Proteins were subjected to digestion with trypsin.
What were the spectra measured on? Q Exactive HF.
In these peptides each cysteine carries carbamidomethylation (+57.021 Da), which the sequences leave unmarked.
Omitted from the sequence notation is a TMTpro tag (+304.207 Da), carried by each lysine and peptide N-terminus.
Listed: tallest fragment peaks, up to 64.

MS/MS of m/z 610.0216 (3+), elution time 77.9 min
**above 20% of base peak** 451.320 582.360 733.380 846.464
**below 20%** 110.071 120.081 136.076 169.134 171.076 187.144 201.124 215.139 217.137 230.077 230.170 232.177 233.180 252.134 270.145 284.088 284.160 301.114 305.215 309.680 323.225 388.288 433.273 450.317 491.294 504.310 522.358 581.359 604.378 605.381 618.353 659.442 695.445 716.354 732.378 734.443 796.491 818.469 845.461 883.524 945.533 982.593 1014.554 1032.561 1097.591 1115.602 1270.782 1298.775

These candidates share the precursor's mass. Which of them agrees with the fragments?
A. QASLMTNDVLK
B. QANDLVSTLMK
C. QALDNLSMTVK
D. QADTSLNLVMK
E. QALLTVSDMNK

It's B: QANDLVSTLMK. Matched ions (b and y): 3 for A, 13 for B, 5 for C, 4 for D and 3 for E.

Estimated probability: 99%
Explained peaks:
451.320 y1
582.360 y2
695.445 y3
796.491 y4
883.524 y5
982.593 y6
433.273 b1
504.310 b2
618.353 b3
733.380 b4
846.464 b5
945.533 b6
1032.561 b7
716.354 b4-NH3
1014.554 b7-H2O
1115.602 b8-H2O
818.469 a5
187.144 int TL-CO
215.139 int TL
230.077 int ND
301.114 int AND
305.215 tag ion